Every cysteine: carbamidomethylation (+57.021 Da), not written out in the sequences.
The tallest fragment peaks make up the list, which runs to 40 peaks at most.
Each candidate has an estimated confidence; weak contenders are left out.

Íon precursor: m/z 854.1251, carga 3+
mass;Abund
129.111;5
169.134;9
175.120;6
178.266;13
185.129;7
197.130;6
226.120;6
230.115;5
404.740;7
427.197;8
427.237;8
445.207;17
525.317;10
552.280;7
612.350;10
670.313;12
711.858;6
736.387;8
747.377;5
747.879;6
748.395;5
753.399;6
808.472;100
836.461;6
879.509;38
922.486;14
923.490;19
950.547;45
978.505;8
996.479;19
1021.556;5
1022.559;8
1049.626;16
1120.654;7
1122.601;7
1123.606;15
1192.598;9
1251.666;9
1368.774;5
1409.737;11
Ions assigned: 175.12 (y1 +R), 525.32 (y5), 612.35 (y6 +S), 808.47 (y8 +PV), 404.74 (y8 2+), 879.51 (y9 +A), 950.55 (y10 +A), 1120.65 (y12 +AV), 1368.77 (y14 +FT), 230.12 (b3 +AAS), 445.21 (b5 +SQ), 670.31 (b7 +PQ), 996.48 (b10 +PTQ), 1192.60 (b12 +PV), 427.20 (b5-H2O), 169.13 (int(PV-CO)), 197.13 (int(PV)), 226.12 (int(QP)), 552.28 (int(PQPTQ))
Proposed peptide: AASSQPQPTQPVFTAVAAPVSPGPVR [firm, 99%]
Monoisotopic mass: 2559.3445 Da
Mass error: +3.5 ppm
Matched intensity: 64%
Bonds covered: 12 of 25
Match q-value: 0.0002
From protein: Hypothetical conserved protein (RHE_CH01810, Q2K983)
Location: 143-168
Taxon: Rhizobium etli

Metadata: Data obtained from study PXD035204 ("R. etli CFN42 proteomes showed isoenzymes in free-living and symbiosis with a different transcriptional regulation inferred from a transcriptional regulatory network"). Taxonomy: Rhizobium etli CFN 42. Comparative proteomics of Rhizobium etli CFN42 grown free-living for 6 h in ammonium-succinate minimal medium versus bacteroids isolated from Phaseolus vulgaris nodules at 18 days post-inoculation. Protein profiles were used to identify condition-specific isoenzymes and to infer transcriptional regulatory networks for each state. The sample: strain: CFN42; material: bacteroids from root nodules; setting: symbiosis with Phaseolus vulgaris; time: 18 days post-inoculation. Digestion of the proteins employed trypsin. Tandem mass spectra were obtained on LTQ by means of HCD fragmentation.